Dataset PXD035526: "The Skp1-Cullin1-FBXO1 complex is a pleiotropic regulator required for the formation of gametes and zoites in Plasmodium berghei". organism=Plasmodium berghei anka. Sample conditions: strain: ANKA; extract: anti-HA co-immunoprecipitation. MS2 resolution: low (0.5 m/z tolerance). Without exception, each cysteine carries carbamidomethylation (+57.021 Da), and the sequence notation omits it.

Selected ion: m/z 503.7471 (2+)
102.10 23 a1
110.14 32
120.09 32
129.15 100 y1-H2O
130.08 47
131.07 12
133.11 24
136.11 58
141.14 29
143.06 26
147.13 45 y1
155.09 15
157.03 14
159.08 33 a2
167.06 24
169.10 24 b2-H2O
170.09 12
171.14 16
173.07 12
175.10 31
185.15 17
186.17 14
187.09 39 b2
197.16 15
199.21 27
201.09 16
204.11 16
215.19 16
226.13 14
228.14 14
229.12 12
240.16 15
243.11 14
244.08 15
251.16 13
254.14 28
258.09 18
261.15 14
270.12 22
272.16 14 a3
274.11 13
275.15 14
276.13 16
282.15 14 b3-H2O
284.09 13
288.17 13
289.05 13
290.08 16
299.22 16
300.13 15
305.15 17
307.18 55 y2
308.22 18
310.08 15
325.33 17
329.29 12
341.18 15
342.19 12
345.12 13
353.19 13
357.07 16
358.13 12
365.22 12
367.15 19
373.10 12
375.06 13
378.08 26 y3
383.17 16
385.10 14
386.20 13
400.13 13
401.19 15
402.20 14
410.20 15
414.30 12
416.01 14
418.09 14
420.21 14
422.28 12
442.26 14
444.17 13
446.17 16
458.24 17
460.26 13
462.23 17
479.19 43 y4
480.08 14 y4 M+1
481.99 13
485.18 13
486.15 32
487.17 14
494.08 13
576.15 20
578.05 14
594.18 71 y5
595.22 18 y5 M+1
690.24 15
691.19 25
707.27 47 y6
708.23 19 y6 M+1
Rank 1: EGIIDTACK (firm)
Mods: only the fixed ones | Chemical formula: C41H71N11O16S | Explained intensity: 29% | Bond coverage: 7 of 8 | Neutral mass: 1005.480 Da